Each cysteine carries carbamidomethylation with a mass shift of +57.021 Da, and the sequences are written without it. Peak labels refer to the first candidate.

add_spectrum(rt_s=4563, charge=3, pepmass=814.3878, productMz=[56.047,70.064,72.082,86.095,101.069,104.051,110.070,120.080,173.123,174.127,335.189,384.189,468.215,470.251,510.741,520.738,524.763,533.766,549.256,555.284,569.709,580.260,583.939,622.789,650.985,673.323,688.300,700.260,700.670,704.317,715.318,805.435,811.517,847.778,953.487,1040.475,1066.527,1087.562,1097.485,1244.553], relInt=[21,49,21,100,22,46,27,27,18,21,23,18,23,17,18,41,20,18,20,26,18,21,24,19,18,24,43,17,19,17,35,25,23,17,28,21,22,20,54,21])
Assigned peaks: 335.189 is y3 +STK, 555.284 is y5 +GY, 715.318 is y6 +C, 1040.475 is y9 +PDI, 520.738 is y9++, 1097.485 is y10 +G, 549.256 is y10++, 1244.553 is y11 +F, 622.789 is y11++, 688.300 is y12++ +M, 1066.527 is b10, 533.766 is b10++, 468.215 is b9-H2O++, 524.763 is b10-H2O++, 70.064 is imm. P, 86.095 is imm. L/I, 104.051 is imm. M, 120.080 is imm. F
Rank 1: KFGGDTPYSIMFGPDICGYSTK - high, 90%
Mods: only the fixed ones | Monoisotopic mass: 2440.1079 Da | Precursor error: +13.8 ppm | Share of listed intensity explained: 57% | Backbone bonds with an ion: 7 of 21 | Protein: Calreticulin (L484_004111, W9RAX3) | Observed mass: 2440.142 Da | Order taken from the database: K1-I10, P14-I16, G18-Y19, S20-K22

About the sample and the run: Sample organism: Morus alba. The sample: material: suspension culture cells; extract: total protein, phenol extraction, tryptic digest; time: 24 h. For digestion, trypsin was used. Mass spectrometer: 6550 iFunnel Q-TOF LC/MS. Fragmentation method: CID.